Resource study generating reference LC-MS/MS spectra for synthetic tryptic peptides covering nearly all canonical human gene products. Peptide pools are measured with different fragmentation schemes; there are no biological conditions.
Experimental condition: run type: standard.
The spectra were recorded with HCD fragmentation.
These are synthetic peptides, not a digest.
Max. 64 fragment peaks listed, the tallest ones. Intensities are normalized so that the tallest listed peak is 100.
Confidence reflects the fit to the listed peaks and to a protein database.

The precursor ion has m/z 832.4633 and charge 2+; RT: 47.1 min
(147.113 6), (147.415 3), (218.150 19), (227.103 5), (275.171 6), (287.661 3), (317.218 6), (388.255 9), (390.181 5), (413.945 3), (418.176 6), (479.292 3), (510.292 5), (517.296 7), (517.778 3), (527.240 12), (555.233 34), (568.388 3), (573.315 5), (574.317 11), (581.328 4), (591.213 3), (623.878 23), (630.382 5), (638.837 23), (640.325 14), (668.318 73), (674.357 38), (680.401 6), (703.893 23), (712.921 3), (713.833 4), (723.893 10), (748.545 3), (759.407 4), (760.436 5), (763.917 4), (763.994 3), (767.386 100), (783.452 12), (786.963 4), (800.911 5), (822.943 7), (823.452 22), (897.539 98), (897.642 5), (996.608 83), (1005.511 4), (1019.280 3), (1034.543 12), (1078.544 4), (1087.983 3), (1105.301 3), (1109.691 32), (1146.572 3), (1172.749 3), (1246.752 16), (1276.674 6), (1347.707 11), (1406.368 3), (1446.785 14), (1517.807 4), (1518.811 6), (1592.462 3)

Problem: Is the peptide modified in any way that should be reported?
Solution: Yes, modified as follows: carbamidomethylation on C4.

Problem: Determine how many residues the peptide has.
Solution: Residue count: 16.

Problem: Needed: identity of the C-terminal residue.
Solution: The residue is lysine (K).

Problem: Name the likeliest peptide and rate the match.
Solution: SGLC(cam)HIVPGIIEAVAK
Probability correct: 0.99

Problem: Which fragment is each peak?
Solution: 147.113 -> y1 | 218.150 -> y2 | 317.218 -> y3 | 388.255 -> y4 | 390.181 -> a4 | 418.176 -> b4 | 510.292 -> PGIIE internal | 517.296 -> y5 | 517.778 -> b10^2 | 527.240 -> a5 | 555.233 -> b5 | 574.317 -> b11^2 | 581.328 -> PGIIEA internal | 623.878 -> y12^2 | 630.382 -> y6 | 638.837 -> b12^2 | 640.325 -> a6 | 668.318 -> b6 | 674.357 -> b13^2 | 703.893 -> y13^2 | 723.893 -> b14^2 | 759.407 -> b15^2 | 760.436 -> y14^2 | 767.386 -> b7 | 823.452 -> parent-H2O^2 | 897.539 -> y9 | 996.608 -> y10 | 1034.543 -> b10 | 1109.691 -> y11 | 1246.752 -> y12 | 1276.674 -> b12 | 1347.707 -> b13 | 1446.785 -> b14 | 1517.807 -> b15 | 1518.811 -> b15 isotope

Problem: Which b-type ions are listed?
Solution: b4, b5, b6, b7, b10, b11, b12, b13, b14 and b15.

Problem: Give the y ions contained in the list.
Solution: y1, y2, y3, y4, y5, y6, y9, y10, y11, y12, y13 and y14.

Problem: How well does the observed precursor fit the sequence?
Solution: The error is -0.4 ppm, given a calculated m/z of 832.4636.